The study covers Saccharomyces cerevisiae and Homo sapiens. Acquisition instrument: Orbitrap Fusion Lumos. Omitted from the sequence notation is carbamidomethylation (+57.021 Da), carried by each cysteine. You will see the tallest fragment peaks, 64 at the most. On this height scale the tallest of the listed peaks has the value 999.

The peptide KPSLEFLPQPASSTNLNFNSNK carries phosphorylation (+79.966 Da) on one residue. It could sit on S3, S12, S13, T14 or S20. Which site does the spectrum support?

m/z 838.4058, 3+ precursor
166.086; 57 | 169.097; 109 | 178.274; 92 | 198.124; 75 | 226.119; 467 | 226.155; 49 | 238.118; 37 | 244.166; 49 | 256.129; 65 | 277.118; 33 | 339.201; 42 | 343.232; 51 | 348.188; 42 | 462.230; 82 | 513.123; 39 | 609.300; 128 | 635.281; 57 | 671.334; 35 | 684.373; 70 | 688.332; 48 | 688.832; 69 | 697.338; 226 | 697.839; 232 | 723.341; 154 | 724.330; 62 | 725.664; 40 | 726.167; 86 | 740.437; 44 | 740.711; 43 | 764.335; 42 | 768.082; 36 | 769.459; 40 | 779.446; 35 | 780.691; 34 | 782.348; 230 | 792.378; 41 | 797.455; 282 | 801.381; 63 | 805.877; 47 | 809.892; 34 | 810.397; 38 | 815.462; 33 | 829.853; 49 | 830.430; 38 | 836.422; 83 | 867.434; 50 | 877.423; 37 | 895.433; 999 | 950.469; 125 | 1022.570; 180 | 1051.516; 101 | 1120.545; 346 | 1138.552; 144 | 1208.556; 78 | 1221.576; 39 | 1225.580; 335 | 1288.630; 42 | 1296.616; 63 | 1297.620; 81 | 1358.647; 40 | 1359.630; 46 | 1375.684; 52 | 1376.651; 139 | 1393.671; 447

Looking at b7+ at 895.433, y11+ at 1225.580 and y13+ at 1393.671, the match is with S3, not with S12. For b7+ at 895.433, y11+ at 1225.580 and y13+ at 1393.671, S3 gives a match and placement on S13 gives none. The fragment evidence, b7+ at 895.433, y11+ at 1225.580 and y13+ at 1393.671, agrees with S3 but not with T14. The residue carrying it is S3: KPS(ph)LEFLPQPASSTNLNFNSNK.

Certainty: 99%
Fragment assignments: y3-NH3++ (166.086); int. PA (169.097); int. PQ-CO (198.124); int. PQ (226.119); b2+ (226.155); int. PAS-H2O (238.118); int. PAS (256.129); int. EF (277.118); int. LPQ (339.201); y3+ (348.188); y4+ (462.230); y5+ (609.300); b5+ (635.281); b6-H3PO4+ (684.373); b12++ (688.332); y13-NH3++ (688.832); y13++ (697.338); y13++ isotope (697.839); y6+ (723.341); b6-H2O+ (764.335); b6+ (782.348); b7-H3PO4+ (797.455); y15-NH3++ (801.381); y15++ (809.892); y15++ isotope (810.397); y7+ (836.422); a7+ (867.434); b7-H2O+ (877.423); b7+ (895.433); y8+ (950.469); b9-H3PO4+ (1022.570); y9+ (1051.516); b9+ (1120.545); y10+ (1138.552); y11-NH3+ (1208.556); y11+ (1225.580); b11+ (1288.630); y12+ (1296.616); y12+ isotope (1297.620); b12-NH3+ (1358.647); b12-NH3+ isotope (1359.630); y13-NH3+ (1376.651); y13+ (1393.671)